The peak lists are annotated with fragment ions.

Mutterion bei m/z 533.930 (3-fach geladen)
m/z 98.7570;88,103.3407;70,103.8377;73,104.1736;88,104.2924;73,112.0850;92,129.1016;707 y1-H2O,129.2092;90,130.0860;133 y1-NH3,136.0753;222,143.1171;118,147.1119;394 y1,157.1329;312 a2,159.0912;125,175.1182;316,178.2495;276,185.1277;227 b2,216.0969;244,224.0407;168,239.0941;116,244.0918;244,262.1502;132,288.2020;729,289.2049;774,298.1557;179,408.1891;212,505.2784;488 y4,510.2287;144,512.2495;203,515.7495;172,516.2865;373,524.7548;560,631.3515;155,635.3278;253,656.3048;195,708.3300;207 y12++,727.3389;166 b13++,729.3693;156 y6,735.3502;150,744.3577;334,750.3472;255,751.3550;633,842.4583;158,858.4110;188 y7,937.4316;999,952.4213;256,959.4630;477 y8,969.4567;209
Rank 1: IANENVTESHPNFK
Certainty: very likely, 90%
Competing matches: none
Modifications: none
Chemical formula: C69H106N20O24
Share of listed intensity explained: 27%
Bonds covered: 6 of 13
Stretches of unproven order: I1-A2, N3-V6, S9-H10, P11-F13

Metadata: The protease used was trypsin. Frag. method: HCD.